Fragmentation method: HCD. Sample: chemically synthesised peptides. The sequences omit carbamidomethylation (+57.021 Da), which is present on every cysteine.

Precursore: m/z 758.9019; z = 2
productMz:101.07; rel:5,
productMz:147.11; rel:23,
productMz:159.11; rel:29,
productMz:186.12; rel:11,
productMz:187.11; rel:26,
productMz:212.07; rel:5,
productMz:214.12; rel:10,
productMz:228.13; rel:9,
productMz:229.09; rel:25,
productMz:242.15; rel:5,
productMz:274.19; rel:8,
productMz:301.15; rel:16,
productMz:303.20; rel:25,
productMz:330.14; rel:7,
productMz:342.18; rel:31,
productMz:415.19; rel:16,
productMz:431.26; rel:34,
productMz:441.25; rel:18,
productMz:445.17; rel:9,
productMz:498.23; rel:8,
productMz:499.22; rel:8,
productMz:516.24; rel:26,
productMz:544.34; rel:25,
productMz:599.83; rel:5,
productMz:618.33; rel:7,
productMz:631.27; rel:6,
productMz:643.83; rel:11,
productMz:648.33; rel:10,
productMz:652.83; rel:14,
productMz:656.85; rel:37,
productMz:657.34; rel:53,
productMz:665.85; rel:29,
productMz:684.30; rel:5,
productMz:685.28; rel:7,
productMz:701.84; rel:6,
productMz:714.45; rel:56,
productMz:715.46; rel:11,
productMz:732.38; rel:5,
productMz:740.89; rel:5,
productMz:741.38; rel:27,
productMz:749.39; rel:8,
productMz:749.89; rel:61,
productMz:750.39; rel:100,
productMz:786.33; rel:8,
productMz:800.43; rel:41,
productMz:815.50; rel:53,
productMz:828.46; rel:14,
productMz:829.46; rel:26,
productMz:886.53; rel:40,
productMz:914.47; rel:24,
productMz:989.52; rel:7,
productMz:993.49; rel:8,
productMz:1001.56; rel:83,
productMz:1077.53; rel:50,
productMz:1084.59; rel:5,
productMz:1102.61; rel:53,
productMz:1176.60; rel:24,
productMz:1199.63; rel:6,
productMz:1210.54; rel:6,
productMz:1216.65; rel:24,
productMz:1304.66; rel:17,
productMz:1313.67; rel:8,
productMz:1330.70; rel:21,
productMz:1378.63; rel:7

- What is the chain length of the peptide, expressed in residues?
  The peptide is 15 residues long.

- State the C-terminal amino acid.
  K, that is, lysine.

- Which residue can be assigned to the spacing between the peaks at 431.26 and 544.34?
  The interval measures 113.08 and matches leucine or isoleucine (L/I), residue mass 113.08.

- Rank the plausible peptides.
  SVNNTDATGLIQGVK [confident, 99%]

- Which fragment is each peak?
    101.07 Q immonium
  147.11 y1
  159.11 a2
  186.12 int(VN-CO)
  187.11 b2
  214.12 int(VN)
  229.09 int(NN)
  242.15 int(IQ)
  301.15 b3
  303.20 y3
  330.14 int(NNT)
  415.19 b4
  431.26 y4
  445.17 int(NNTD)
  498.23 b5-H2O
  499.22 b5-NH3
  516.24 b5
  544.34 y5
  599.83 y12-H2O²⁺
  631.27 b6
  656.85 y13-H2O²⁺
  657.34 y13-NH3²⁺
  665.85 y13²⁺
  684.30 b7-H2O
  685.28 b7-NH3
  714.45 y7
  749.89 precursor-H2O²⁺
  750.39 precursor-NH3²⁺
  786.33 b8-NH3
  815.50 y8
  886.53 y9
  1001.56 y10
  1084.59 y11-H2O
  1102.61 y11
  1199.63 y12-NH3
  1216.65 y12
  1313.67 y13-NH3
  1330.70 y13

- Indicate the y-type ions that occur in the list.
  y1, y3, y4, y5, y7, y8, y9, y10, y11, y12 and y13.

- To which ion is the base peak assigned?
  m/z 750.39, ion precursor-NH3²⁺, the whole peptide after loss of ammonia.